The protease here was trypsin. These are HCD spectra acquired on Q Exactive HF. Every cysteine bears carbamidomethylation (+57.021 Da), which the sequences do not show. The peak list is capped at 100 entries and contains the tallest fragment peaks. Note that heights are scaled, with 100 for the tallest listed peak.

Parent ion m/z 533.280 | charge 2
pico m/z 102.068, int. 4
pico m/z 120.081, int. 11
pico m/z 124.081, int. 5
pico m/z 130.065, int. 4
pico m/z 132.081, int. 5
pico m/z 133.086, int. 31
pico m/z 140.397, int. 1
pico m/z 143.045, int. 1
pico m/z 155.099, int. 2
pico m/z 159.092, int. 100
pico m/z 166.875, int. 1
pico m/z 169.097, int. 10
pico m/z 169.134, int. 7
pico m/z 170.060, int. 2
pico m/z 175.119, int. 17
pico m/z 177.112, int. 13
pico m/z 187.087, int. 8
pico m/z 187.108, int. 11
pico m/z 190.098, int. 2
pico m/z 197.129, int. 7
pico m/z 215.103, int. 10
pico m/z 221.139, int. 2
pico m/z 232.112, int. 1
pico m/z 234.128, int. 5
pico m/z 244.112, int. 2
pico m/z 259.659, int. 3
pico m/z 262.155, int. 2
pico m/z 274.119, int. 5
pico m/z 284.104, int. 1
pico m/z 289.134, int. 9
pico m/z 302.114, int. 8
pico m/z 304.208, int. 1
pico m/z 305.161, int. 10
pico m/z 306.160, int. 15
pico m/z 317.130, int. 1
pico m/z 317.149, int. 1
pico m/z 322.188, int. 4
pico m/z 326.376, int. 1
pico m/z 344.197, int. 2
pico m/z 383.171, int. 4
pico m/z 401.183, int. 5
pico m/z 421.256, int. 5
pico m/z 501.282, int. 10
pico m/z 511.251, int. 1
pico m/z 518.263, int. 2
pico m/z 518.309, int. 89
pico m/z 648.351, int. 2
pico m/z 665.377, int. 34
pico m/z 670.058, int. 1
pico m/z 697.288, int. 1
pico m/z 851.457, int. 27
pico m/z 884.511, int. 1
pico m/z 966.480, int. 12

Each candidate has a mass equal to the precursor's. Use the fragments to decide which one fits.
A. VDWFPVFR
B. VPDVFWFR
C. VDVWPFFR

A
Looking at matched b and y ions, we get 10 for A, 4 for B and 5 for C.

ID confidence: very strong
Identified fragments: 120.081 [imm. F], 159.092 [imm. W], 169.134 [internal PV-CO], 175.119 [y1], 187.108 [a2], 197.129 [internal PV], 215.103 [b2], 259.659 [y4(2+)], 274.119 [internal DW-CO], 302.114 [internal DW], 305.161 [y2-NH3], 322.188 [y2], 344.197 [internal FPV], 383.171 [b3-H2O], 401.183 [b3], 421.256 [y3], 501.282 [y4-NH3], 518.309 [y4], 648.351 [y5-NH3], 665.377 [y5], 851.457 [y6], 966.480 [y7]